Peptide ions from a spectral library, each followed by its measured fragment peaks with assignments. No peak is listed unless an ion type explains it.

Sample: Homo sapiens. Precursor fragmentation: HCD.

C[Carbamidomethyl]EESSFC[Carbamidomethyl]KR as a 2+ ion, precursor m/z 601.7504
133.043,38% [a1]
158.093,17% [y1-NH3]
175.119,100% [y1]
262.085,89% [a2]
272.069,11% [b2-H2O]
290.080,55% [b2]
303.215,7% [y2]
305.659,14% [y4²⁺]
392.693,11% [y6²⁺]
419.124,21% [b3]
448.208,16% [y7-H2O²⁺]
463.243,26% [y3]
512.730,9% [y8-H2O²⁺]
521.735,6% [y8²⁺]
610.312,25% [y4]
697.343,49% [y5]
767.352,12% [y6-NH3]
784.376,77% [y6]
895.413,17% [y7-H2O]
896.400,13% [y7-NH3]
913.419,83% [y7]
1024.450,7% [y8-H2O]
1042.466,13% [y8]
Certainty: 0.99

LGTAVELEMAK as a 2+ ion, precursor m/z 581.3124
129.102,25% [y1-H2O]
130.086,16% [y1-NH3]
131.082,3% [internal-GT-CO]
141.066,3% [internal-GT-H2O]
143.118,14% [a2]
145.097,14% [internal-TA-CO]
147.113,23% [y1]
155.081,7% [internal-TA-H2O]
159.077,5% [internal-GT]
171.113,31% [b2]
173.092,19% [internal-TA]
201.123,4% [y2-NH3]
212.103,23% [internal-GTA-H2O]
215.139,25% [internal-EL-CO]
218.150,13% [y2]
229.118,6% [internal-VE]
230.113,4% [internal-GTA]
243.133,8% [internal-EL]
244.166,4% [a3]
254.150,100% [b3-H2O]
272.160,29% [b3]
315.201,3% [a4]
325.186,39% [b4-H2O]
343.200,11% [b4]
349.191,30% [y3]
372.177,4% [internal-ELE]
424.256,3% [b5-H2O]
471.245,5% [internal-VELE]
478.235,20% [y4]
487.253,4% [y9-H2O²⁺]
515.764,40% [y10-H2O²⁺]
572.310,7% [parent-H2O²⁺]
591.316,30% [y5]
702.353,15% [y6-H2O]
720.357,85% [y6]
819.425,79% [y7]
890.464,48% [y8]
1030.524,14% [y10-H2O]
1048.530,37% [y10]
Certainty: 0.99

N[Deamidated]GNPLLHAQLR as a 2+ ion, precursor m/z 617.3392
110.071,13% [immonium H]
173.055,5% [b2]
175.119,32% [y1]
183.149,10% [internal-PL-CO]
211.145,5% [internal-PL]
287.099,24% [b3]
288.205,6% [y2]
367.125,11% [b4-NH3]
369.222,6% [y6²⁺]
416.258,11% [y3]
474.292,90% [y8²⁺]
480.210,35% [b5-NH3]
487.299,43% [y4]
497.238,8% [b5]
559.825,9% [y10²⁺]
608.330,8% [parent-H2O²⁺]
608.828,12% [parent-NH3²⁺]
624.358,100% [y5]
737.439,66% [y6]
850.524,12% [y7]
947.570,61% [y8]
Certainty: 0.98